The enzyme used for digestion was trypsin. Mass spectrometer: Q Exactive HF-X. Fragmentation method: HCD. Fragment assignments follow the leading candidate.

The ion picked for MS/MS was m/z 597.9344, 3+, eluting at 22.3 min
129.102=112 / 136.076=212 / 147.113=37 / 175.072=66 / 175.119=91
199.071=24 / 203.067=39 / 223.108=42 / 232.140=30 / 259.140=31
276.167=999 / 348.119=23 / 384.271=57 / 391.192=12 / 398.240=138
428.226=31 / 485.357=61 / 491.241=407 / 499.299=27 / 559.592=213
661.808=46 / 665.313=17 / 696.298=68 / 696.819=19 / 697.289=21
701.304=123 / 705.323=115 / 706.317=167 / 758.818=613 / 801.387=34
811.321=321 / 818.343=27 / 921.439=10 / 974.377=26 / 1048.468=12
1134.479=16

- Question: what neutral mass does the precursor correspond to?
  1790.781 Da, i.e. (m/z − 1.00728) × 3.

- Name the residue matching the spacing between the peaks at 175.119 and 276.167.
  The gap equals 101.048 and corresponds to threonine (T), which has a residue mass of 101.048.

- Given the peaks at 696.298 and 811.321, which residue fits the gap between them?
  For a gap of 115.023, the match is aspartate (D), with residue mass 115.027.

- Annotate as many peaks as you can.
  imm Y: 136.076
a2: 175.072
y1: 175.119
b2: 203.067
y2-NH3: 259.140
y2: 276.167
b3-H2O: 348.119
y3: 391.192
int PSSR: 428.226
y8++: 491.241
y14+++: 559.592
y11-NH3++: 661.808
b6: 696.298
b12++: 701.304
y12-NH3++: 705.323
b13++: 758.818
y7-NH3: 801.387
b7: 811.321
b8: 974.377

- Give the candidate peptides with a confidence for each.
  DSYSSRDYPSSRDTR (near certain)